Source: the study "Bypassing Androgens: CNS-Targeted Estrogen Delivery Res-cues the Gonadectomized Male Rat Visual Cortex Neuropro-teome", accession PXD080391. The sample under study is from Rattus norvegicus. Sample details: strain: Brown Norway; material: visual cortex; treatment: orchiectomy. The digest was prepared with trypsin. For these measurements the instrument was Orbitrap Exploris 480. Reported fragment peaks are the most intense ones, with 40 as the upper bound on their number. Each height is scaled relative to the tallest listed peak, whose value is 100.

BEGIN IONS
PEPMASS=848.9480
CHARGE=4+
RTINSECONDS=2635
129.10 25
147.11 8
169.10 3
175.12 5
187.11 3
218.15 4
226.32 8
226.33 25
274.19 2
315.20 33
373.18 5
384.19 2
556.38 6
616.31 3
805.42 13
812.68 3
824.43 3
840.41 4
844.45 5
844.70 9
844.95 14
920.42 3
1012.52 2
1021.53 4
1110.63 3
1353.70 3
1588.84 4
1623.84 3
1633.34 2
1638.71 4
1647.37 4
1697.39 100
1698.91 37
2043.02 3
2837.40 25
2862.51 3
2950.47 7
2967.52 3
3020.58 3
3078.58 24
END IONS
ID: TDRPLPENPYHSRPRPEPSPVIEGDLKPAK, 90%
Mods: none; Calculated mass: 3391.7637 Da; Precursor error: -0.2 ppm; Share of listed intensity explained: 41%; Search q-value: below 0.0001; From protein: NADH dehydrogenase [ubiquinone] 1 alpha subcomplex subunit 8 (Ndufa8, F7EXQ7); Protein's organism: Rattus norvegicus; Observed mass: 3391.763 Da; Order not shown by the fragments: T1-R3, P4-E17, P18-D25
Assignments: 129.10 [y1-18]; 147.11 [y1]; 218.15 [y2]; 315.20 [y3]; 373.18 [b3]; 556.38 [y5]; 844.45 [precursor-18^4]; 844.70 [precursor-17^4]; 844.95 [precursor-17^4+i]; 1623.84 [b29^2]; 2043.02 [b17]; 2837.40 [b25]; 2950.47 [b26]; 3020.58 [y27]; 3078.58 [b27]